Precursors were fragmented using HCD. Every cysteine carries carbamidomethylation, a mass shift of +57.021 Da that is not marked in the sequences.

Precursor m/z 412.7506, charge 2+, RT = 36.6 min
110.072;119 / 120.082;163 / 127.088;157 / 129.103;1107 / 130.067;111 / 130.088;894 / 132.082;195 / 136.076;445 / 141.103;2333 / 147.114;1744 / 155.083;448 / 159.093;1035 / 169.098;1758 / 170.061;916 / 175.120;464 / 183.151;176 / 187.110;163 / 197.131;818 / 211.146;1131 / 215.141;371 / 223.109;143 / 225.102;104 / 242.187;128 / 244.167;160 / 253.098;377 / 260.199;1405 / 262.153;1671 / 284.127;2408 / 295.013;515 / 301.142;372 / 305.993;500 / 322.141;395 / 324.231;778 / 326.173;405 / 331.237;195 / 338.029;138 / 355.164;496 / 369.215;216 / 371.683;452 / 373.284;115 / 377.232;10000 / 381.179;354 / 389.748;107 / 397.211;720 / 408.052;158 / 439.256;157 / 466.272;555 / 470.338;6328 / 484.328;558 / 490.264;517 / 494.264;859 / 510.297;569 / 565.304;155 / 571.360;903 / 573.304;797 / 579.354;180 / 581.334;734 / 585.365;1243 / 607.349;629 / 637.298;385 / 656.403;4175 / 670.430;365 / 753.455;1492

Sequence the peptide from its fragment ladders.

Precursor (2+) at m/z 412.7506: neutral mass 823.487 Da.

y ladder (C-terminus first), start = water + proton (19.018):
y1 147.114: +128.096 = K
y2 260.199: +113.085 = L/I
y3 373.284: +113.085 = L/I
y4 470.338: +97.054 = P
y5 585.365: +115.027 = D
y6 656.403: +71.038 = A
y7 753.455: +97.052 = P
Difference between MH+ and the last y ion: 71.04 = A

We read the b series from the N-terminus, starting from a proton (1.007):
b2 169.098: +168.091 = a gap, perhaps A + P
b ion 355.164: +186.066 = a gap, perhaps W, or A + D, or E + G
b ion 565.304: +210.140 = a gap, perhaps L/I + P
Difference between MH+ less water and the last b ion: 241.18 = a gap, perhaps K + L/I

The match is APADPLIK (calculated mass 823.480 Da). These steps cannot tell L from I.

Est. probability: 0.99
Fragment ions:
* 147.114 = y1
* 260.199 = y2
* 373.284 = y3
* 470.338 = y4
* 585.365 = y5
* 656.403 = y6
* 753.455 = y7
* 377.232 = y7 2+
* 169.098 = b2
* 355.164 = b4
* 565.304 = b6
* 129.103 = y1-H2O
* 130.088 = y1-NH3
* 242.187 = y2-H2O
* 141.103 = a2
* 183.151 = internal-PL-CO
* 211.146 = internal-PL
* 284.127 = internal-PAD
* 324.231 = internal-PLI
* 326.173 = internal-DPL
* 381.179 = internal-PADP
* 397.211 = internal-ADPL
* 439.256 = internal-DPLI
* 494.264 = internal-PADPL
* 607.349 = internal-PADPLI